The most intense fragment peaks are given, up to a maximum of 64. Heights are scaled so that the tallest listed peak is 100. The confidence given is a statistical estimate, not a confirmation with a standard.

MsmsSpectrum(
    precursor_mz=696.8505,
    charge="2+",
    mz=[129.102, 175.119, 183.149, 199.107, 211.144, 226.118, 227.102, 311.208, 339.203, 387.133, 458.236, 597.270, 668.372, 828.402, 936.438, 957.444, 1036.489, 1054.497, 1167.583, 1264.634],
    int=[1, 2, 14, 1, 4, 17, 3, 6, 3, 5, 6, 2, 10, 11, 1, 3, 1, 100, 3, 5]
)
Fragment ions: 1054.497: y9+, 226.118: b3+, 183.149: PI-CO internal, 828.402: y7+, 668.372: y6+, 311.208: a4+, 458.236: y4+, 387.133: PEC[Carbamidomethyl] internal, 1264.634: y11+, 211.144: PI internal, 957.444: y8+, 1167.583: y10+, 227.102: PE internal, 339.203: b4+, 597.270: PIPEC[Carbamidomethyl] internal, 175.119: y1+, 199.107: PE-CO internal, 1036.489: y9-H2O+
Best match: GAPIPEC[Carbamidomethyl]PIPGER
How sure: very high, 99%
Could also be: none found
Modifications: carbamidomethylation on C7; Bonds covered: 8 of 12; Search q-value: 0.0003; Residues whose order the peaks leave open: G1-A2, P8-I9, P10-E12

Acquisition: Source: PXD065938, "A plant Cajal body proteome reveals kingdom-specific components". The sample was taken from Nicotiana benthamiana. Experimental condition: material: leaf nuclear fractions and isolated Cajal bodies; extract: fluorescence-activated sorted nuclei and particles, crosslink reversed; method: label-free, Orbitrap Exploris 480, top20 HCD; pooled peak list. The enzyme used for digestion was trypsin. Peaks come from MaxQuant's processed lists, in which most multiply charged fragments are given as 1+.